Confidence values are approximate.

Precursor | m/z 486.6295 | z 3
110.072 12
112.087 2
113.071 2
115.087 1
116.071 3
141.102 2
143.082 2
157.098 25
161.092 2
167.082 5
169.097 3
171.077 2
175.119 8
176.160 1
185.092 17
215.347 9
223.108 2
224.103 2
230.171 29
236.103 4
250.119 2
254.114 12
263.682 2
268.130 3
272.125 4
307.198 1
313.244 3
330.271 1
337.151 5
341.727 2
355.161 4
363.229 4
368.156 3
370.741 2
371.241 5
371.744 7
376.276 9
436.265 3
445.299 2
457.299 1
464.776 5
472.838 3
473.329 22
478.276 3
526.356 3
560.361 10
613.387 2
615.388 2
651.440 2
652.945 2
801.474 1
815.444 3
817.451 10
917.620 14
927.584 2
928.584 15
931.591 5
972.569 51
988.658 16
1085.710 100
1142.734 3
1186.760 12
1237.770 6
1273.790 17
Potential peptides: {"SPSTPAK[TMT6plex]SPK[TMT6plex]": "secure"}
PTMs: a TMT 6/10/11-plex tag on K7 and a TMT 6/10/11-plex tag on K10
Molecular formula: C59[13C]8H114N14[15N]2O19
Theoretical neutral mass: 1456.8655 Da
Precursor error: +0.8 ppm
Matched intensity: 59%
Bond coverage: 8 of 9
Observed mass: 1456.867 Da
Residues whose order the peaks leave open: S1-P2
Assigned peaks: 376.276 [y1+]; 473.329 [y2+]; 560.361 [y3+]; 917.620 [y4+]; 988.658 [y5+]; 1085.710 [y6+]; 1186.760 [y7+]; 1273.790 [y8+]; 185.092 [b2+]; 272.125 [b3+]; 167.082 [b2-H2O+]; 254.114 [b3-H2O+]; 355.161 [b4-H2O+]; 157.098 [a2+]; 141.102 [PA-CO internal]; 169.097 [PA internal]; 445.299 [K[TMT6plex]S internal]; 526.356 [PAK[TMT6plex] internal]; 613.387 [PAK[TMT6plex]S internal]; 230.171 [tag ion]

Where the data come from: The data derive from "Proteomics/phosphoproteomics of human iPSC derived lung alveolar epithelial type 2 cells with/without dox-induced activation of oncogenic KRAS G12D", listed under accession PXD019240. The sample was taken from Homo sapiens. Conditions of this sample: strain: iPSC line with NKX2-1 GFP and SFTPC tdTomato reporters; material: iPSC-derived alveolar epithelial type 2 cells; genotype: doxycycline-inducible KRAS G12D in AAVS1; extract: whole proteome; tmt mix: doxycycline vs vehicle. The digest was prepared with trypsin. The mass spectrometer was Q Exactive HF-X. These are deconvoluted peaks, so an ion of higher charge, the precursor included, can appear at its 1+ m/z.